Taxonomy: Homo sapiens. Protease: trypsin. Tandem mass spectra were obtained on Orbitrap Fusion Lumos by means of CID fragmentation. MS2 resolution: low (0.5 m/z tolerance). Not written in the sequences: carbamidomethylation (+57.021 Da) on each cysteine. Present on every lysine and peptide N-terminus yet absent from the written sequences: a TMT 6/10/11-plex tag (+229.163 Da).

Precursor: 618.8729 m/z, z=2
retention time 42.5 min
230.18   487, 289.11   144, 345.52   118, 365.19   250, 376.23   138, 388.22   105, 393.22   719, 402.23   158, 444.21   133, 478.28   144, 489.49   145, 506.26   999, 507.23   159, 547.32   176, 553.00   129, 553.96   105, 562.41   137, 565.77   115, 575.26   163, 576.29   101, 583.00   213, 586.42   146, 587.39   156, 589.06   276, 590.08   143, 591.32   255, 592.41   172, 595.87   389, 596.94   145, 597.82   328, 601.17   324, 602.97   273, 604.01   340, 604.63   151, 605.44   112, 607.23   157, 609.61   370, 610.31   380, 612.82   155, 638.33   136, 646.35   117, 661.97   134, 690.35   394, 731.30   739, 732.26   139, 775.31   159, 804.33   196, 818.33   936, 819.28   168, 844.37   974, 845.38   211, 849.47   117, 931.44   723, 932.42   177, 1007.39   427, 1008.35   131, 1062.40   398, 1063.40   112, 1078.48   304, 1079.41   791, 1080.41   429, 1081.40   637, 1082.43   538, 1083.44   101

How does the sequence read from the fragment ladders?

The neutral mass is 1235.731 Da for the 2+ precursor at m/z 618.8729.

Here is the y series, read from the C-terminus and starting from water plus a proton (19.018):
y? 547.32: +528.30 = a gap (residues unknown)
y? 731.30: +183.98 = a gap that fits A + L/I, or P + S (order open)
y? 844.37: +113.07 = L/I
MH+ - last y ion: 392.37 = Y with the terminal +229.16

b fragments, read from the N-terminus, starting with one proton (1.007):
b1 393.22: +392.21 = Y with the terminal +229.16
b2 506.26: +113.04 = L/I
b4 690.35: +184.09 = a gap that fits A + L/I, or P + S (order open)
b5 818.33: +127.98 = Q
b6 931.44: +113.11 = L/I
b7 1062.40: +130.96 = M
(MH+ - H2O) less the final b ion: 156.33 = R

Reading, N- to C-terminus: YL(184.09 Da)QLMR (unresolved stretches are given as masses). L is written for L/I.

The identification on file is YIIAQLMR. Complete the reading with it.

184.09: IA, 184.121 by calculation
Calculated mass 1235.726 Da; observed 1235.731 Da.

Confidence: 0.99
What each peak is: 365.19 -> a1 | 393.22 -> b1 | 478.28 -> a2 | 506.26 -> b2 | 507.23 -> b2+i | 547.32 -> y4 | 591.32 -> a3 | 609.61 -> precursor-H2O²⁺ | 690.35 -> b4 | 731.30 -> y6 | 732.26 -> y6+i | 818.33 -> b5 | 819.28 -> b5+i | 844.37 -> y7 | 845.38 -> y7+i | 931.44 -> b6 | 932.42 -> b6+i | 1062.40 -> b7 | 1063.40 -> b7+i